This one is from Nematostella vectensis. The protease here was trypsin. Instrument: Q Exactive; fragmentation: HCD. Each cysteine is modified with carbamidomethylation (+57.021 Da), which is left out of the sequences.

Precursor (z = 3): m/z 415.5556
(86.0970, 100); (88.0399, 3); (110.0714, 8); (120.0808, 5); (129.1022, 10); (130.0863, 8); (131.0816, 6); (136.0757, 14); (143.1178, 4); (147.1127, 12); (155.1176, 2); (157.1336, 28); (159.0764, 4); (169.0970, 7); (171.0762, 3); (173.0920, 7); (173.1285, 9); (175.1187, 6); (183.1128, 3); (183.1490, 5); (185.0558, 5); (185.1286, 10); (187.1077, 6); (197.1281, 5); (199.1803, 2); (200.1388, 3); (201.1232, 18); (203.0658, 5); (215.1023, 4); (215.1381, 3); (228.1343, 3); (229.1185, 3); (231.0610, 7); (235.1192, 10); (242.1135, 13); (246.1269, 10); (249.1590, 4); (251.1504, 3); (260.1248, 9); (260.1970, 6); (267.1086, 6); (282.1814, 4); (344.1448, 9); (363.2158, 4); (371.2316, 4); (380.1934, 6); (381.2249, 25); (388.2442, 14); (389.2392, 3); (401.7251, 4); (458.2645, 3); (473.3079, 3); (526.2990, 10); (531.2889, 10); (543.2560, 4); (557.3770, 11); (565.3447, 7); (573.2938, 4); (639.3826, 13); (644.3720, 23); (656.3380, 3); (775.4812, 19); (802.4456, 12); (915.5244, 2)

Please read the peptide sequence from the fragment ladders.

The neutral mass of the precursor (m/z 415.5556, 3+) is 1243.645 Da.

y-ion series, C-terminus onward, starting at 19.018 (water plus a proton):
y1 147.1127: +128.0949 = K
y2 260.1970: +113.0843 = L/I
y3 389.2392: +129.0422 = E
y4 526.2990: +137.0598 = H
y5 639.3826: +113.0836 = L/I
y6 802.4456: +163.0630 = Y
y7 915.5244: +113.0788 = L/I
The whole peptide (MH+) lies 329.13 above the last y ion, matching a stretch of undetermined residues

These steps get as far as <gap 329.13>LYLHELK, leaving the gaps open. Read L as L or I.

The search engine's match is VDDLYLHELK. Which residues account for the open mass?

- VDD: calculated 329.122, observed 329.13
Its calculated mass is 1243.645 Da, and the precursor gives 1243.645.

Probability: 0.99
Assigned peaks:
* 147.1127 = y1
* 260.1970 = y2
* 389.2392 = y3
* 526.2990 = y4
* 639.3826 = y5
* 802.4456 = y6
* 401.7251 = y6²⁺
* 915.5244 = y7
* 458.2645 = y7²⁺
* 573.2938 = y9²⁺
* 215.1023 = b2
* 129.1022 = y1-H2O
* 130.0863 = y1-NH3
* 371.2316 = y3-H2O
* 187.1077 = a2
* 344.1448 = int. DDL
* 380.1934 = int. LHE
* 543.2560 = int. YLHE
* 86.0970 = imm L/I
* 88.0399 = imm D
* 110.0714 = imm H
* 136.0757 = imm Y